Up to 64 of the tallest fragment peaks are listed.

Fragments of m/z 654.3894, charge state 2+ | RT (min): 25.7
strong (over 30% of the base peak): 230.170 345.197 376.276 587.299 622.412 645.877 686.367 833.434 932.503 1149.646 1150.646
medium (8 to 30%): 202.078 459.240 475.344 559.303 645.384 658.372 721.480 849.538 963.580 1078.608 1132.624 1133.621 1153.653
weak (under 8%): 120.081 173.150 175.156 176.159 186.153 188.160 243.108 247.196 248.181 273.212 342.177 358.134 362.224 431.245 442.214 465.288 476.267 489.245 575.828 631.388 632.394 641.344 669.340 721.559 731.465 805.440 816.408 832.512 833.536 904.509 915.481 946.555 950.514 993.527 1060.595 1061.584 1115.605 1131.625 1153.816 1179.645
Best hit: (tmt)-DNQVFVK(tmt) (confident)
Mods: a TMT 6/10/11-plex tag on the N-terminus and a TMT 6/10/11-plex tag on K7; Theoretical neutral mass: 1306.7651 Da; Error: -0.6 ppm; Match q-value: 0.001; Precursor neutral mass: 1306.764 Da; Residues the ladder does not order: none
Identified fragments: {"y3": 622.412, "tag ion": 230.170, "y1": 376.276, "b3": 587.299, "b5": 833.434, "b4": 686.367, "precursor-NH3^2+": 645.877, "b1": 345.197, "b6": 932.503, "y2": 475.344, "y4": 721.480, "y6": 963.580, "a3": 559.303, "a4": 658.372, "b2": 459.240, "precursor-H2O^2+": 645.384, "y5": 849.538, "a5": 805.440, "a6": 904.509, "y5-NH3": 832.512, "a2": 431.245, "internal NQV": 342.177, "internal NQ": 243.108, "b5-NH3": 816.408, "immonium F": 120.081, "y6-NH3": 946.555, "b6-NH3": 915.481, "b4-NH3": 669.340, "internal NQVF": 489.245, "b2-NH3": 442.214}

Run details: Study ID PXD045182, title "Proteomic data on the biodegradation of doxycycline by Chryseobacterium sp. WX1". Species sampled: Chryseobacterium sp. P567. Sample conditions: strain: WX1; material: cells; time: 24 h; medium: doxycycline degradation medium. Enzymatic digestion was performed using trypsin. Which instrument and fragmentation? Orbitrap Exploris 480 and HCD.